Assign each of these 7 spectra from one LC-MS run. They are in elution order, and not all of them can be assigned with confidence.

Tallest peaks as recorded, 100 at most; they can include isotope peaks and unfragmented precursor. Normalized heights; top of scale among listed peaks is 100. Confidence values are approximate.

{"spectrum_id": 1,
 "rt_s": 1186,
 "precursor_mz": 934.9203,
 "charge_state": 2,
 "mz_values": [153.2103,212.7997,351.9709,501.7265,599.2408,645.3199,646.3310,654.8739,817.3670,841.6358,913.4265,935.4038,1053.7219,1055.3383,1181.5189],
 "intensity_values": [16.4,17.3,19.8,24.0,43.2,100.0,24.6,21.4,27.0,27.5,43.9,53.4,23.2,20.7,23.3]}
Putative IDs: {"TGSHSEPQ[Deamidated]ARGDPGDQTK": 0.55}
Peaks accounted for: 645.3199 y6, 599.2408 b6, 817.3670 y8

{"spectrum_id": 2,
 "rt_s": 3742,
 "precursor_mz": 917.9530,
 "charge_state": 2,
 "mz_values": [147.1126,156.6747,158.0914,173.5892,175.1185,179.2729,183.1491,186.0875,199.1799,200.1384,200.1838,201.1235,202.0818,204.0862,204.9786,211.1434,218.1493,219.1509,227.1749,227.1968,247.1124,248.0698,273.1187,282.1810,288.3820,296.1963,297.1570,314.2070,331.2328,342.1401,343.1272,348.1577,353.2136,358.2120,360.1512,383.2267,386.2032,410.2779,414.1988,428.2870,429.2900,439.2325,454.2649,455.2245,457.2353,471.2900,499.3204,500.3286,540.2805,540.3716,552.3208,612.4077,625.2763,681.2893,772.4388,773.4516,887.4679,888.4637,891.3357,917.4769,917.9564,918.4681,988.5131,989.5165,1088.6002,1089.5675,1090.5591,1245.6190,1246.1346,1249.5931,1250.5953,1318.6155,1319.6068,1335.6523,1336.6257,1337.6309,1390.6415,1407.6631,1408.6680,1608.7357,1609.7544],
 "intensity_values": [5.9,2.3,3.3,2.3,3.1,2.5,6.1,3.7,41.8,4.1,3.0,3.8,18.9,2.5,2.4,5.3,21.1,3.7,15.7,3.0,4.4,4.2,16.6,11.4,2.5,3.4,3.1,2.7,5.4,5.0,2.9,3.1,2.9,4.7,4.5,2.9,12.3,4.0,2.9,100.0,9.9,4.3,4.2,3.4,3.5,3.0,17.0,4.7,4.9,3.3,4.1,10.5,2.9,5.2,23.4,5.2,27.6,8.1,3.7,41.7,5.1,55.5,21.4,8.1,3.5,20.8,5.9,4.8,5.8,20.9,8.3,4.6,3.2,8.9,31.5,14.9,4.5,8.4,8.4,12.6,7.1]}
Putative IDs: {"IISNASC[Carbamidomethyl]TTN[Deamidated]C[Carbamidomethyl]LAPLAK": 0.99}
Peaks accounted for: 428.2870 y4, 199.1799 a2, 1336.6257 y12, 887.4679 y8, 772.4388 y7, 988.5131 y9, 218.1493 y2, 1249.5931 y11, 1089.5675 y10, 202.0818 internal SN, 499.3204 y5, 273.1187 internal SNA, 227.1749 b2, 1337.6309 y12 isotope, 1608.7357 y15, 386.2032 internal ISNA, 282.1810 internal LAP, 612.4077 y6, 429.2900 y4 isotope, 1407.6631 y13, 1408.6680 y13 isotope, 1250.5953 y11 isotope, 888.4637 y8 isotope, 989.5165 y9 isotope, 183.1491 internal PL-CO, 147.1126 y1, 331.2328 y3, 211.1434 internal PL, 917.9564 precursor 2+, 500.3286 y5 isotope, 1318.6155 y12-H2O, 1390.6415 y13-NH3, 360.1512 internal SNAS, 248.0698 internal SC[Carbamidomethyl], 200.1384 y2-H2O, 410.2779 y4-H2O, 201.1235 y2-NH3, 186.0875 internal NA, 219.1509 y2 isotope, 296.1963 b3-H2O, 158.0914 internal NA-CO, 200.1838 a2 isotope, 314.2070 b3

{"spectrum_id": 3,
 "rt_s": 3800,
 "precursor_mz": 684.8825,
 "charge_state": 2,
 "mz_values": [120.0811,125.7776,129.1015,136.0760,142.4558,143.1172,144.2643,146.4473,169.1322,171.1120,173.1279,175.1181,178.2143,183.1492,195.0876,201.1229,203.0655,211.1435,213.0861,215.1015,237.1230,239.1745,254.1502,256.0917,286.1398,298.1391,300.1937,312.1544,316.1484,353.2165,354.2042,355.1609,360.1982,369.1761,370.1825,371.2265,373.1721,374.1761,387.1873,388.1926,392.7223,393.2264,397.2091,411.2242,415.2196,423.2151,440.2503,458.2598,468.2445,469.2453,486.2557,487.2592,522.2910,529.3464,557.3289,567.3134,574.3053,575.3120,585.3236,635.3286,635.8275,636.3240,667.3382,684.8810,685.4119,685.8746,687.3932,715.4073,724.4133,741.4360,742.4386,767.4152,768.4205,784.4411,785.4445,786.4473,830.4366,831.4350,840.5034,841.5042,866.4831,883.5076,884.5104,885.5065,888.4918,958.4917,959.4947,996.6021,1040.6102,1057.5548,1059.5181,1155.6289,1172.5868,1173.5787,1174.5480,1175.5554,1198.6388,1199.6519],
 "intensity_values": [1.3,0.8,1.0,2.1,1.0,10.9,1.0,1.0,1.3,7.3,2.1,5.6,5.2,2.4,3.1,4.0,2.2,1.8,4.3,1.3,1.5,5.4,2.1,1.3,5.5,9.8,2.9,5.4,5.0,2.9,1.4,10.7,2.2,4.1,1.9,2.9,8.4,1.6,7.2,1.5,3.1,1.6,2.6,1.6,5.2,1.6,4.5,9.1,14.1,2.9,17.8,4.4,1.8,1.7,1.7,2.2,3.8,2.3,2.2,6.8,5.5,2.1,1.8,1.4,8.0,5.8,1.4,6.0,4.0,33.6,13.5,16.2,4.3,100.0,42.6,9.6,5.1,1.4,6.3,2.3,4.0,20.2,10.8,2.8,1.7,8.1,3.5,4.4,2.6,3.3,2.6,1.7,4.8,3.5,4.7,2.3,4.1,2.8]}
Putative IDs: {"AVDSLVPIGR[Deamidated]GQR": 0.90}
Peaks accounted for: 784.4411 y7, 785.4445 y7 isotope, 883.5076 y8, 486.2557 b5, 767.4152 y7-NH3, 468.2445 b5-H2O, 143.1172 a2, 884.5104 y8 isotope, 355.1609 b4-H2O, 298.1391 internal DSL-H2O, 786.4473 y7 2nd isotope, 458.2598 a5, 373.1721 b4, 171.1120 b2, 175.1181 y1, 286.1398 b3, 415.2196 internal VDSL, 316.1484 internal DSL, 487.2592 b5 isotope, 996.6021 y9, 768.4205 y7-NH3 isotope, 1198.6388 y11, 201.1229 internal SL, 866.4831 y8-NH3, 574.3053 y5, 392.7223 y7 2+, 469.2453 b5-H2O isotope, 300.1937 internal SLV, 1199.6519 y11 isotope, 885.5065 y8 2nd isotope, 183.1492 internal PI-CO, 575.3120 y5 isotope, 360.1982 y3, 585.3236 b6, 203.0655 internal DS, 567.3134 b6-H2O, 173.1279 internal SL-CO, 211.1435 internal PI, 557.3289 a6, 393.2264 y7 2+ isotope, 374.1761 b4 isotope, 684.8810 precursor 2+, 687.3932 y6, 215.1015 internal VD

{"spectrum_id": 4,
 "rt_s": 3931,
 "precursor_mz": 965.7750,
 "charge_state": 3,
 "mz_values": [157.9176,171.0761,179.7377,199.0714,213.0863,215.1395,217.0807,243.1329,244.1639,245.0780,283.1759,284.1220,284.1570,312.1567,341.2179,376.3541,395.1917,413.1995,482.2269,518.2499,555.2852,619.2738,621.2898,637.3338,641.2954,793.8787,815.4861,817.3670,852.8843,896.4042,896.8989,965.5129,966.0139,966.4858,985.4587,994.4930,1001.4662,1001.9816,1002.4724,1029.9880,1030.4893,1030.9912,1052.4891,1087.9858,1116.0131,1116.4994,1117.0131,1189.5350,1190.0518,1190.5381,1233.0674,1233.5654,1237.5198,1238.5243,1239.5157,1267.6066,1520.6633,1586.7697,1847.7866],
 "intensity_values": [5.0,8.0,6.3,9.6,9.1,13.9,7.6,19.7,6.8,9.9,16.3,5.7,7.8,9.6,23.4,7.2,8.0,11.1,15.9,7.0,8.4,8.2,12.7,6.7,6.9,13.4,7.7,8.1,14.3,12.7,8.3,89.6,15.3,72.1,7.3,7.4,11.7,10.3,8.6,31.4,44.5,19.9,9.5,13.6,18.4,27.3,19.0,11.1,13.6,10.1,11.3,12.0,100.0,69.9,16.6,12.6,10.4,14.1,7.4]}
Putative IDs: {"ESLTSFGN[Deamidated]GPLSAGGPGKPGGGGGGSGSSSMSR": 0.85}
Peaks accounted for: 1237.5198 y15, 1238.5243 y15 isotope, 1030.4893 y25 2+ isotope, 1029.9880 y25 2+, 1030.9912 y25 2+ 2nd isotope, 1116.0131 y27 2+, 283.1759 internal PGK, 852.8843 y21 2+, 215.1395 internal LT, 896.4042 y22 2+, 1233.5654 y29 2+ isotope, 1001.4662 y24 2+, 1233.0674 y29 2+, 1189.5350 y28 2+, 413.1995 b4-H2O, 199.0714 b2-H2O, 312.1567 b3-H2O, 896.8989 y22 2+ isotope, 619.2738 y15 2+, 817.3670 y20 2+, 217.0807 b2, 518.2499 b5

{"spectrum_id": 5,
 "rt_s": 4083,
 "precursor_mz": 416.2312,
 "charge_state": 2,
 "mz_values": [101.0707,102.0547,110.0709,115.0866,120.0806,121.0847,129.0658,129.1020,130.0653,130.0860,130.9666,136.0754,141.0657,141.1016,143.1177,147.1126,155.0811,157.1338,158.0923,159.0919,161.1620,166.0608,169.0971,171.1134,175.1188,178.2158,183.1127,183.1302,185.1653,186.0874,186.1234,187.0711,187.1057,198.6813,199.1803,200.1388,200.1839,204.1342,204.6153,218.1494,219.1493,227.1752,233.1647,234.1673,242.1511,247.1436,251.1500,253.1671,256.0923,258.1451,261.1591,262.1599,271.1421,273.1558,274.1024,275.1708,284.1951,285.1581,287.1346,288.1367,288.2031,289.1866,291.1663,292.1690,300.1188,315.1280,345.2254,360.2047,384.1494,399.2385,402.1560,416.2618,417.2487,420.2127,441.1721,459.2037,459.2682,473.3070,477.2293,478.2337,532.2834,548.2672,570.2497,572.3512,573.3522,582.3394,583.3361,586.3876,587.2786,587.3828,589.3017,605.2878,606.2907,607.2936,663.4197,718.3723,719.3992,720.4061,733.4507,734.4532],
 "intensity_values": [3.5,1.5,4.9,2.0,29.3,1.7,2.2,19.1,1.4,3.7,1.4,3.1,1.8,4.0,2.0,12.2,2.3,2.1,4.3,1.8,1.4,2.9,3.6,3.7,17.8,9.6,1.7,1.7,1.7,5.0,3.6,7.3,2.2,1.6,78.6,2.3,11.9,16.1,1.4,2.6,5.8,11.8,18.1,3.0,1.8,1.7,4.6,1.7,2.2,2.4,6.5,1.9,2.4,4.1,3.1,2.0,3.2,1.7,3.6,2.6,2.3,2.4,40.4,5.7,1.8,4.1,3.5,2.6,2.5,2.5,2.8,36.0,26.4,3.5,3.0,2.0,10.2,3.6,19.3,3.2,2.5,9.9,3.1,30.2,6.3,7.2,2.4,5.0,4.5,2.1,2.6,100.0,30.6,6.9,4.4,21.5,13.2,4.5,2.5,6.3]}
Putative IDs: {"LLGAGESGK": 0.99}
Peaks accounted for: 605.2878 y7, 199.1803 a2, 291.1663 y3, 606.2907 y7 isotope, 718.3723 y8, 477.2293 y5, 129.1020 y1-H2O, 204.1342 y2, 147.1126 y1, 200.1839 a2 isotope, 227.1752 b2, 548.2672 y6, 187.0711 internal GE, 607.2936 y7 2nd isotope, 292.1690 y3 isotope, 186.0874 internal GAG, 587.2786 y7-H2O, 315.1280 internal GAGE, 273.1558 y3-H2O, 130.0860 y1-NH3, 171.1134 internal LG, 186.1234 y2-H2O, 420.2127 y4, 101.0707 internal GA-CO, 284.1951 b3, 478.2337 y5 isotope, 274.1024 internal GES, 129.0658 internal GA, 256.0923 internal GES-H2O, 187.1057 y2-NH3, 143.1177 internal LG-CO, 242.1511 internal LGA, 102.0547 immonium E

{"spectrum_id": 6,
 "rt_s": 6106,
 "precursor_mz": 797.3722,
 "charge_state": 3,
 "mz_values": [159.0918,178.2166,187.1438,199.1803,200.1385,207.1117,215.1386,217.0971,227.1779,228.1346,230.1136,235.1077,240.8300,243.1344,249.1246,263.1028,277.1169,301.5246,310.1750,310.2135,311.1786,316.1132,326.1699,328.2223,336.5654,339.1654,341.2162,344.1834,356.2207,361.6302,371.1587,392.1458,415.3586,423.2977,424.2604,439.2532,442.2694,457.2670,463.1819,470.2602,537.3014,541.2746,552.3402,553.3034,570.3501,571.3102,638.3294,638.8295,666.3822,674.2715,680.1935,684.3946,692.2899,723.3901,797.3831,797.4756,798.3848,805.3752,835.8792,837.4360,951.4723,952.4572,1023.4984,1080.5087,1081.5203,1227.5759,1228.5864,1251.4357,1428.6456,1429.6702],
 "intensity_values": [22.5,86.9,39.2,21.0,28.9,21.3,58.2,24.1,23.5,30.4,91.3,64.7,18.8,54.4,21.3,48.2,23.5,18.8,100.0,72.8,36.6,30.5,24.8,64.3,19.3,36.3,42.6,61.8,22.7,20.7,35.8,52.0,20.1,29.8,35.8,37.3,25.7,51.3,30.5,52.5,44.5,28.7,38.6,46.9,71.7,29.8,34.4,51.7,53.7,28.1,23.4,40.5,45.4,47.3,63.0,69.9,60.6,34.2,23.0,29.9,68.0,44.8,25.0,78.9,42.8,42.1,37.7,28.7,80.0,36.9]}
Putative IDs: {"FDEATQ[Deamidated]LRGGSFENNWNIYK": 0.50, "FDEATQLRGGSFENNWNIYK isolated at M+1": 0.15, "FDEATQLRGGSFEN[Deamidated]NWNIYK": 0.15}
Deamidation and a 13C precursor both add about 1 Da.
Peaks accounted for for the leading candidate: 310.1750 y2, 1428.6456 y12, 1080.5087 y8, 951.4723 y7, 235.1077 a2, 344.1834 internal TQ[Deamidated]L, 392.1458 b3, 263.1028 b2, 723.3901 y5, 537.3014 y4, 1081.5203 y8 isotope, 1227.5759 y9, 1228.5864 y9 isotope, 311.1786 y2 isotope, 316.1132 internal DEA, 463.1819 b4, 837.4360 y6, 326.1699 internal TQ[Deamidated]L-H2O, 159.0918 immonium W

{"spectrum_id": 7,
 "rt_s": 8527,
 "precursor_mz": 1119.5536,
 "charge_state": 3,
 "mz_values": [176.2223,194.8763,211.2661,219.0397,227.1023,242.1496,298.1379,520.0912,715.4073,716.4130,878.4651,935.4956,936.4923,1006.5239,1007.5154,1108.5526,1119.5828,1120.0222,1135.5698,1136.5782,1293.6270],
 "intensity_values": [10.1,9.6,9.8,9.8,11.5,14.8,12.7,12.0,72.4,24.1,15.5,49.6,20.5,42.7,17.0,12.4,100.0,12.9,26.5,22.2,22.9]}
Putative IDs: {"LQYPELFDSLSPEAVRC[Carbamidomethyl]TIEAGYPGVLSSR isolated at M+2": 0.30, "LQ[Deamidated]YPELFDSLSPEAVRC[Carbamidomethyl]TIEAGYPGVLSSR isolated at M+1": 0.30}
Deamidation and a 13C precursor both add about 1 Da.
Peaks accounted for for the leading candidate: 715.4073 y7, 935.4956 y9, 1006.5239 y10, 1135.5698 y11, 716.4130 y7 isotope, 1293.6270 b11, 1136.5782 y11 isotope, 936.4923 y9 isotope, 878.4651 y8, 242.1496 b2, 298.1379 internal PEA, 227.1023 internal PE

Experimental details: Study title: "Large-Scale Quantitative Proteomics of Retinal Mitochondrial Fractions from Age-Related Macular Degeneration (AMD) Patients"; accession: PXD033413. The sample under study is from Homo sapiens. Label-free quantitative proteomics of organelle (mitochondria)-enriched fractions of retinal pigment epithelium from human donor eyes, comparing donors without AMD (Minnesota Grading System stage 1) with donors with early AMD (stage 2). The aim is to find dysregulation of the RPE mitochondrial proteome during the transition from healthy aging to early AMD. The sample: material: retinal pigment epithelium, organelle-enriched fraction; clinical group: no AMD (Minnesota Grading System stage 1). Protein cleavage by trypsin. Instrument for these spectra: Orbitrap Fusion Lumos.